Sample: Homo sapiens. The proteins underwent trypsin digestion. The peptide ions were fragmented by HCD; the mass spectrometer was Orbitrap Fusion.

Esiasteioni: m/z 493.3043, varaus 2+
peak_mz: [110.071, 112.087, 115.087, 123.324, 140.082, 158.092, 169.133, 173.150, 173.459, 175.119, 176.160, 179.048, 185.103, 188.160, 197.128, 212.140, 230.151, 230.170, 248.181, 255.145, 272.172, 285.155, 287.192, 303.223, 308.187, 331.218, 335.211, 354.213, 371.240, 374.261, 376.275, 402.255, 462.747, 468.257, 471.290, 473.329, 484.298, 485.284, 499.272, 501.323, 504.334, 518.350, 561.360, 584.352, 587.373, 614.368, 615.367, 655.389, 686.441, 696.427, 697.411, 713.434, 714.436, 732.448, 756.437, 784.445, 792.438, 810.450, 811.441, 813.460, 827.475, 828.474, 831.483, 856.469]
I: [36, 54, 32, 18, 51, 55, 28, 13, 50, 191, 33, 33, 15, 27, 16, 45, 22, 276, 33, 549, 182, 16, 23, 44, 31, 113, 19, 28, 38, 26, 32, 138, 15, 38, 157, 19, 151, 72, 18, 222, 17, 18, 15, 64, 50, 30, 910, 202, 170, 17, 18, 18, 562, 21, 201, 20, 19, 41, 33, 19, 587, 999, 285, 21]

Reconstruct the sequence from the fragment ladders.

With m/z 493.3043 and charge 2+, the precursor has a neutral mass of 984.594 Da.

y series read C-terminus first; origin at water plus a proton (19.018):
y1 175.119: +156.101 = R
y2 272.172: +97.053 = P
y3 371.240: +99.068 = V
y4 485.284: +114.044 = N
y5 584.352: +99.068 = V
y6 655.389: +71.037 = A
The gap from the last y ion to the whole peptide (MH+) is 330.21, which corresponds to T with the terminal +229.16

b series, N-terminal residue first, counted from a proton (1.007):
b1 331.218: +330.211 = T with the terminal +229.16
b2 402.255: +71.037 = A
b3 501.323: +99.068 = V
b4 615.367: +114.044 = N
b5 714.436: +99.069 = V
Going from the last b ion to the whole peptide (MH+ minus water): 253.15 = a gap that could be P + R

We match the spectrum to [+229.1629]-TAVNVPR, calculated mass 984.592 Da.

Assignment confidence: 99%
Fragment ions: 112.087 -> immonium R-NH3 | 158.092 -> y1-NH3 | 169.133 -> int(VP-CO) | 175.119 -> y1 | 197.128 -> int(VP) | 230.170 -> tag ion | 255.145 -> y2-NH3 | 272.172 -> y2 | 285.155 -> int(AVN) | 303.223 -> a1 | 331.218 -> b1 | 354.213 -> y3-NH3 | 371.240 -> y3 | 374.261 -> a2 | 402.255 -> b2 | 468.257 -> y4-NH3 | 473.329 -> a3 | 484.298 -> parent-H2O++ | 485.284 -> y4 | 501.323 -> b3 | 584.352 -> y5 | 587.373 -> a4 | 615.367 -> b4 | 655.389 -> y6 | 686.441 -> a5 | 696.427 -> b5-H2O | 697.411 -> b5-NH3 | 714.436 -> b5